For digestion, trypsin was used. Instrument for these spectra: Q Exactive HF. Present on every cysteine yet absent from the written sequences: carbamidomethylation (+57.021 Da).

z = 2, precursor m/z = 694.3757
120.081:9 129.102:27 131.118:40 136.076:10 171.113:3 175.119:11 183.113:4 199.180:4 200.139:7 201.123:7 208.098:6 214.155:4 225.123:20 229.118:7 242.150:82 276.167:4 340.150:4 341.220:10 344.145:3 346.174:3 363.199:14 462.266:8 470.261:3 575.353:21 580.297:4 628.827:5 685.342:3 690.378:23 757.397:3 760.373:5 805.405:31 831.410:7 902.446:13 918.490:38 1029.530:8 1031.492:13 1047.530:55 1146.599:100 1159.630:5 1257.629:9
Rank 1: LQVELDDLVSTR
Estimated confidence: 99%
Modified residues: none; Calculated monoisotopic mass: 1386.7355 Da; Matched intensity: 74%; Bonds covered: 10 of 11; Neutral mass: 1386.737 Da
Peak identities: 175.12 [y1], 201.12 [int(VE-CO)], 214.16 [a2], 225.12 [b2-NH3], 229.12 [int(VE)], 242.15 [b2], 276.17 [y2], 341.22 [b3], 344.15 [int(LDD)], 346.17 [y3-NH3], 363.20 [y3], 462.27 [y4], 470.26 [b4], 575.35 [y5], 628.83 [y11-H2O^2], 690.38 [y6], 805.41 [y7], 918.49 [y8], 1029.53 [y9-H2O], 1047.53 [y9], 1146.60 [y10], 1257.63 [y11-NH3]